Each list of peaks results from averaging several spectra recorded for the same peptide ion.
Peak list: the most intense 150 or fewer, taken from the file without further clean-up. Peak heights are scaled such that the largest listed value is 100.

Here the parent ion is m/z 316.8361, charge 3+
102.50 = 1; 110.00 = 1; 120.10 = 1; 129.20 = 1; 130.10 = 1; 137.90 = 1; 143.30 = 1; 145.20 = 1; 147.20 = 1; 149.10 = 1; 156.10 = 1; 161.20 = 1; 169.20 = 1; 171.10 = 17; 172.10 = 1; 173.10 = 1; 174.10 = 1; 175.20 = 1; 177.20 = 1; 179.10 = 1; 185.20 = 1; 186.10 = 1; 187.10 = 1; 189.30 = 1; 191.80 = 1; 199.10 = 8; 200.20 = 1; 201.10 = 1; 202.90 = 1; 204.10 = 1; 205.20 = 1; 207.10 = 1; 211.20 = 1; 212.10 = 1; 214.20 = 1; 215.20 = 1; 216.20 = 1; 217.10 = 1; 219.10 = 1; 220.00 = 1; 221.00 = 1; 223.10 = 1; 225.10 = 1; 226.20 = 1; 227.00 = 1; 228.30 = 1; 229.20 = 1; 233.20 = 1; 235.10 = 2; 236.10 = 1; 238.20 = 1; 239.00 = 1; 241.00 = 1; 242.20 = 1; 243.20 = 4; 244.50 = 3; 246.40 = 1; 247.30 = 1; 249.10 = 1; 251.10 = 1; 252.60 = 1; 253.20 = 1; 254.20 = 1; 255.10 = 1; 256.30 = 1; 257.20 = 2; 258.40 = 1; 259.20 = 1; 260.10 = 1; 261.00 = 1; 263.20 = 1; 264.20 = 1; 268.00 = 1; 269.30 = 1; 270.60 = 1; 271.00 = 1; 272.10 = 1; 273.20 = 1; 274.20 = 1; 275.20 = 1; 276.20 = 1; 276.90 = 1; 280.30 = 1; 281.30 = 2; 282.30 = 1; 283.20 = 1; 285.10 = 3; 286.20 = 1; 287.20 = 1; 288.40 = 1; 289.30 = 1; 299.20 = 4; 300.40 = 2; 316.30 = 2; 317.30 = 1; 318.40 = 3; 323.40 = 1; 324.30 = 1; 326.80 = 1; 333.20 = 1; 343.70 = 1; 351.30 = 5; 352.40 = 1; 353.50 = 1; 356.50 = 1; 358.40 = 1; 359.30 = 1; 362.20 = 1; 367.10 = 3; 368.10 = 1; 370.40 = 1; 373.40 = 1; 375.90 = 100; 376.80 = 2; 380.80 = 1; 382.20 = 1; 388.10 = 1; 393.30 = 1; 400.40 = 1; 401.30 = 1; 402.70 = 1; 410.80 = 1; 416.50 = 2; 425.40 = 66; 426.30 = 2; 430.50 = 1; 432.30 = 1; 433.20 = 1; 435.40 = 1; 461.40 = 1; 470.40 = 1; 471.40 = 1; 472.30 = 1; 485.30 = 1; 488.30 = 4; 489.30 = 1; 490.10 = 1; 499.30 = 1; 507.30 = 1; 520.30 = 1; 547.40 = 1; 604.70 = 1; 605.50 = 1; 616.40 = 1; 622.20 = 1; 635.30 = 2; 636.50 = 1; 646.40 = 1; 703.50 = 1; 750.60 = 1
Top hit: VVDFHFGK
ID confidence: 0.99
Share of listed intensity explained: 66%
Bonds covered: 4 of 7
Protein match: Mitochondrial distribution and morphology protein 12 (mdm12, Q92377)
Labelled peaks: 171.10 -> a(2); 199.10 -> b(2); 351.30 -> y(3); 352.40 -> y(3) M+1; 375.90 -> y(6)++; 425.40 -> y(7)++; 488.30 -> y(4); 489.30 -> y(4) M+1

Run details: The sample originates from Schizosaccharomyces pombe. Fragmented using CID. Expect fragment mass errors of up to 0.5 m/z.